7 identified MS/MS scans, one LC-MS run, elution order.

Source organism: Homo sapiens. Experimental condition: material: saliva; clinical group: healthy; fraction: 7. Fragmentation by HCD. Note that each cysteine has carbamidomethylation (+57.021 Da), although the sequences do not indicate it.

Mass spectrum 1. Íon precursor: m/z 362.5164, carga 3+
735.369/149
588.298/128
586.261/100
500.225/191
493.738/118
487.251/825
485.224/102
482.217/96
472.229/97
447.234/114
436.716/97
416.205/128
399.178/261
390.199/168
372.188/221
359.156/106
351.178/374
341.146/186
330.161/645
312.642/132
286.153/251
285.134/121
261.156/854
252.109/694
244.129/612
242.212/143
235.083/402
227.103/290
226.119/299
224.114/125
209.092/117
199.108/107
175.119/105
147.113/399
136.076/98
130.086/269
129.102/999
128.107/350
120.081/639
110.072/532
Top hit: VNHFTPENK, firm, 99%
Marked peaks:
H immonium: 110.072
F immonium: 120.081
y1-H2O: 129.102
y1-NH3: 130.086
y1: 147.113
internal TP: 199.108
internal PE-H2O: 209.092
internal NH-CO: 224.114
internal PE: 227.103
y4++: 244.129
internal NH: 252.109
y2: 261.156
internal HF: 285.134
internal PEN: 341.146
b3: 351.178
y3-H2O: 372.188
y3: 390.199
internal NHF: 399.178
y7++: 436.716
y8-NH3++: 485.224
y4: 487.251
y8++: 493.738
internal NHFT: 500.225
y5: 588.298
y6: 735.369

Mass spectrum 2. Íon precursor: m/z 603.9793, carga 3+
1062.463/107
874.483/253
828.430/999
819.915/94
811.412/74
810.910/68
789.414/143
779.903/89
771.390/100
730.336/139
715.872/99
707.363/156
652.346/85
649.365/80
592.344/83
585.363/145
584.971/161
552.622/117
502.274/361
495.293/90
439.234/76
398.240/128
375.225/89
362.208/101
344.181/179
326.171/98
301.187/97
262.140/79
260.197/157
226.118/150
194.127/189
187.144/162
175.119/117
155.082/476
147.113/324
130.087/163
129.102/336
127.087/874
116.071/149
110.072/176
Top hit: GPPQQEGNKPQGPPPPGK, firm, 99%
Marked peaks:
a2: 127.087
y1-H2O: 129.102
y1-NH3: 130.087
y1: 147.113
b2: 155.082
internal PQ: 226.118
y3: 301.187
y4: 398.240
y5: 495.293
y16+++: 552.622
y17+++: 584.971
y6: 592.344
y7: 649.365
y14-NH3++: 707.363
y14++: 715.872
y15-NH3++: 771.390
y15++: 779.903
y16-NH3++: 819.915
y16++: 828.430
y9: 874.483

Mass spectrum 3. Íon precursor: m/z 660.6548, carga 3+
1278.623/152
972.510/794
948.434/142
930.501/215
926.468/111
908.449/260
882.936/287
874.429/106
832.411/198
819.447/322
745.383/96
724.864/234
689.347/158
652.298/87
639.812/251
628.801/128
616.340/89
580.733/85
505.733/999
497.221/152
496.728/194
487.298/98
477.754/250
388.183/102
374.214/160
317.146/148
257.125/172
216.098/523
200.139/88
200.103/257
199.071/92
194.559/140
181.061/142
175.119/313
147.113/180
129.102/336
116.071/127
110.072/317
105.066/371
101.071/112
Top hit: SQTSQAVTGGHAQIQAGTHT, good, 90%
Marked peaks:
Q immonium: 101.071
H immonium: 110.072
b2-NH3: 199.071
b2: 216.098
y2: 257.125
b3: 317.146
internal TSQA: 388.183
y13++: 639.812
y14++: 689.347
y15++: 724.864
y17++: 832.411
y18-NH3++: 874.429
y18++: 882.936
y9: 926.468
y13: 1278.623

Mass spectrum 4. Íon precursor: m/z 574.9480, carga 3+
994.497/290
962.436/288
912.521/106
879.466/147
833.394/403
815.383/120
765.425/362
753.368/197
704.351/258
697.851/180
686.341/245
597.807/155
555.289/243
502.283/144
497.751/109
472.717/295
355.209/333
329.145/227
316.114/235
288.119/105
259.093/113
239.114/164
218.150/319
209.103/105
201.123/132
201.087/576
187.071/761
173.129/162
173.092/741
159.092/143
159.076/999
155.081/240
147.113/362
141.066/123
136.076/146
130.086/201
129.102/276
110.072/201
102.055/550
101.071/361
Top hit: AEQAESIDNPLHEAAK, firm, 99%
Marked peaks:
Q immonium: 101.071
E immonium: 102.055
H immonium: 110.072
y1-H2O: 129.102
y1-NH3: 130.086
y1: 147.113
a2: 173.092
b2: 201.087
y2-NH3: 201.123
y2: 218.150
internal AES: 288.119
b3: 329.145
y9++: 497.751
y5: 555.289
y11++: 597.807
y13++: 697.851
y14-NH3++: 753.368
y7: 765.425
y8: 879.466
y9: 994.497

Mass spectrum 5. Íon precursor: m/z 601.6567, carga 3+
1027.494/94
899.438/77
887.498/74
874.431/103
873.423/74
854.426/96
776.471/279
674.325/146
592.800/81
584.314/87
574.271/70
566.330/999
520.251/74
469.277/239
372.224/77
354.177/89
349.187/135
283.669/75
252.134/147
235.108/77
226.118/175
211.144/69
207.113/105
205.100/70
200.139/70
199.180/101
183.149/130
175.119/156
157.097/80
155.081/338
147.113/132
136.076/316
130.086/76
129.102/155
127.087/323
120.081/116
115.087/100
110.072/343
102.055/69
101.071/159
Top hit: GPPPPGGNPQQPLPPPAGK, firm, 99%
Marked peaks:
Q immonium: 101.071
a2: 127.087
y1-H2O: 129.102
y1-NH3: 130.086
y1: 147.113
b2: 155.081
internal PL-CO: 183.149
internal PL: 211.144
internal PQ: 226.118
b3: 252.134
y6++: 283.669
b4: 349.187
internal PQQ: 354.177
y4: 372.224
y5: 469.277
internal PPPGGN: 520.251
y6: 566.330
b8: 674.325
y8: 776.471
y9-NH3: 887.498
b10: 899.438
b11: 1027.494

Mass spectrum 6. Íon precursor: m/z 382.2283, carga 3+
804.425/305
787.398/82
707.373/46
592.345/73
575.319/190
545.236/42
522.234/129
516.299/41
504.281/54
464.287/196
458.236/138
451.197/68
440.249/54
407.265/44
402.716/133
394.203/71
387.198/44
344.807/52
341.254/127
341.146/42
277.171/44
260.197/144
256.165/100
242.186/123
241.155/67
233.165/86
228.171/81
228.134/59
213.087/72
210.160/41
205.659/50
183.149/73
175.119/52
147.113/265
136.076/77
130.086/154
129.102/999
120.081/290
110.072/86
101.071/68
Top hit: IKVPDQGFIK, firm, 99%
Marked peaks:
Q immonium: 101.071
F immonium: 120.081
y1-H2O: 129.102
y1-NH3: 130.086
y1: 147.113
internal PD: 213.087
internal KV: 228.171
b2: 242.186
y2: 260.197
b5++: 277.171
internal PDQ: 341.146
b3: 341.254
y7-NH3++: 394.203
y7++: 402.716
y3: 407.265
internal KVPD: 440.249
y4: 464.287
y9++: 516.299
internal PDQGF: 545.236
y5-NH3: 575.319
y5: 592.345
y6: 707.373
y7-NH3: 787.398
y7: 804.425

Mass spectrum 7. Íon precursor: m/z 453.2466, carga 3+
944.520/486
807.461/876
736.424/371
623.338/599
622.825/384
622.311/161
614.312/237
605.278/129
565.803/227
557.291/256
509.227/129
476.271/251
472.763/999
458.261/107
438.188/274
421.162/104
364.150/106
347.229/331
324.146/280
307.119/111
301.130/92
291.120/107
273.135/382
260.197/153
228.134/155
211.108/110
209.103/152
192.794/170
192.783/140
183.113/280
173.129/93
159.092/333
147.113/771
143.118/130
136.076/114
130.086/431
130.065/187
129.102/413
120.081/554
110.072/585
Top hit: LNWHALFESIK, firm, 99%
Marked peaks:
H immonium: 110.072
F immonium: 120.081
y1-H2O: 129.102
y1-NH3: 130.086
y1: 147.113
W immonium: 159.092
internal HA: 209.103
b2-NH3: 211.108
b2: 228.134
y2: 260.197
internal NW-CO: 273.135
internal NW: 301.130
internal WH: 324.146
y3: 347.229
internal FES: 364.150
internal NWH: 438.188
y4-H2O: 458.261
y8++: 472.763
y4: 476.271
internal NWHA: 509.227
y9-NH3++: 557.291
y9++: 565.803
b5-NH3: 605.278
y10-NH3++: 614.312
b5: 622.311
y10++: 622.825
y5: 623.338
y6: 736.424
y7: 807.461
y8: 944.520